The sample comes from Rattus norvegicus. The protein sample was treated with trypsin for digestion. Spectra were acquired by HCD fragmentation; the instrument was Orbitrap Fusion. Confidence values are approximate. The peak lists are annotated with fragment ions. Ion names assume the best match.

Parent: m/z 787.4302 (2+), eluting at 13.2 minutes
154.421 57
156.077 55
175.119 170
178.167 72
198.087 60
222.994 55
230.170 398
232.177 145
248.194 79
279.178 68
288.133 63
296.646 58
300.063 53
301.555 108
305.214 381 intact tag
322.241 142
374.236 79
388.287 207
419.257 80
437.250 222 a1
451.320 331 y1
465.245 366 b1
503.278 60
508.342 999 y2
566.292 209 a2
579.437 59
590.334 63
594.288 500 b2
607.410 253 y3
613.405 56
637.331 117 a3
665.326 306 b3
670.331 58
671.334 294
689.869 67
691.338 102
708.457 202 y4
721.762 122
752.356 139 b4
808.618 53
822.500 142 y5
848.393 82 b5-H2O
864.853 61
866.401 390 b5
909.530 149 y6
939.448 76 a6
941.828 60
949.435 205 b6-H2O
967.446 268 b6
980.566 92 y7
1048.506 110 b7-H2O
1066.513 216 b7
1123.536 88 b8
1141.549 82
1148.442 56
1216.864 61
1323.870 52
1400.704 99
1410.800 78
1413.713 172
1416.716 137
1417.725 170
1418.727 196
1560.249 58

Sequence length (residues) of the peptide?
Residue count: 9.

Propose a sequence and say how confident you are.
(+304.21)-C(+57.02)EASNTVGK(+304.21), near certain, 99%

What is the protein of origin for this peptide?
Cell adhesion molecule 1 (Cadm1, Q6AYP5), residues 316 to 324.

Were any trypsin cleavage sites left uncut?
None present.

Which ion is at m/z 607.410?
m/z 607.410 represents y3, namely the last 3 residues (VGK), charge 1+.

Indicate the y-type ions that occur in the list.
y1, y2, y3, y4, y5, y6 and y7.